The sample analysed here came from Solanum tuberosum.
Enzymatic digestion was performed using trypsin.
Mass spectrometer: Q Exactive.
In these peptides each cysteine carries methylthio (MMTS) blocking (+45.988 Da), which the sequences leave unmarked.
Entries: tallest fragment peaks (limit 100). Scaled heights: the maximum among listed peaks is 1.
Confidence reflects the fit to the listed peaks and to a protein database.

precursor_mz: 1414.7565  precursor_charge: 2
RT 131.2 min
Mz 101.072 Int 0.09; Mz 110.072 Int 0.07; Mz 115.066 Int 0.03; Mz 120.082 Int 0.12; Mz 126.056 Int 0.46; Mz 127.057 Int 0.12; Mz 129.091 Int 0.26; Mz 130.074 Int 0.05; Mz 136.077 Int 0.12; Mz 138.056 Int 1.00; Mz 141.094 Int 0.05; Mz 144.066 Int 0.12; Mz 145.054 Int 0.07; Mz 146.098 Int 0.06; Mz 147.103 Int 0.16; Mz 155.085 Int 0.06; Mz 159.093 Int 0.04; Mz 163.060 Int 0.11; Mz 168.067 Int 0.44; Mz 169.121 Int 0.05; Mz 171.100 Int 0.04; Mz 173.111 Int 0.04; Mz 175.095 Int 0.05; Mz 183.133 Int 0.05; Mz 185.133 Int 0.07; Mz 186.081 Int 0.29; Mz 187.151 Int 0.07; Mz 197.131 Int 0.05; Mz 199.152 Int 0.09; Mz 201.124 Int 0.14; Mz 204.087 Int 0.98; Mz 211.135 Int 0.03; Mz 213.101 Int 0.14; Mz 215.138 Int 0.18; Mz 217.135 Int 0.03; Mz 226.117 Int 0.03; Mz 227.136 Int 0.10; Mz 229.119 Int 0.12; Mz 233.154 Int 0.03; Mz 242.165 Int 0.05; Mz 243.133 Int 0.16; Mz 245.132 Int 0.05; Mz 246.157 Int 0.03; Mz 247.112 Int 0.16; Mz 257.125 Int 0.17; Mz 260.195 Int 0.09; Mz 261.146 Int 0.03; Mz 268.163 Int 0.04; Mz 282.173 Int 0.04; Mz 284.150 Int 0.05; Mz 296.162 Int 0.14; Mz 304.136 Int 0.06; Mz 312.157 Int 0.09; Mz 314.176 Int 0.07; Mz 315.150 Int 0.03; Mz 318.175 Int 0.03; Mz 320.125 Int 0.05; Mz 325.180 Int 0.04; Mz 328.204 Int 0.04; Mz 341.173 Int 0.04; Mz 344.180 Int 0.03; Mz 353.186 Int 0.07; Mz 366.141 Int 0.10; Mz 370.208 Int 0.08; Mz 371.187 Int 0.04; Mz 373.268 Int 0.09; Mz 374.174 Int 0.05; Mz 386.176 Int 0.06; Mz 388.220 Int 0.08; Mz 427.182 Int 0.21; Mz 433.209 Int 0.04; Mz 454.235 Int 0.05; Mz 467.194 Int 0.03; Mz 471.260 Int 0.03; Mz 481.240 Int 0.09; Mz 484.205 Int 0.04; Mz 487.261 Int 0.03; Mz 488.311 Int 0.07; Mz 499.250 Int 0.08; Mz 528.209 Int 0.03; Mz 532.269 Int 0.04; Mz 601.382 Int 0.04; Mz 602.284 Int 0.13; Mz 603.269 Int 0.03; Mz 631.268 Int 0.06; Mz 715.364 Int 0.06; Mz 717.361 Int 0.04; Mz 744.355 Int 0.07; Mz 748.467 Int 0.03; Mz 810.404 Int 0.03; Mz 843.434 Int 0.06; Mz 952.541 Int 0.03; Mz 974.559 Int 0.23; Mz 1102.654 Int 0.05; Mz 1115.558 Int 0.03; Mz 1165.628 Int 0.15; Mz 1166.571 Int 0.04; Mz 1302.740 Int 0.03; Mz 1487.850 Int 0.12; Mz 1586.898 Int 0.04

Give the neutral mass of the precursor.
First m/z − 1.00728, then × 2: 2827.498 Da.

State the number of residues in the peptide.
It has 27 residues.

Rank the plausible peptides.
{"ELAGQPDVDGFLVGGASLKPEFIDIIK": "99%"}

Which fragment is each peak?
260.195 y2
488.311 y4
601.382 y5
748.467 y6
974.559 y8
1102.654 y9
1487.850 y14
1586.898 y15
952.541 y18^2
1165.628 y22^2
243.133 b2
314.176 b3
371.187 b4
499.250 b5
810.404 b8
296.162 b3-18
353.186 b4-18
481.240 b5-18
215.138 a2
101.072 imm(Q)
120.082 imm(F)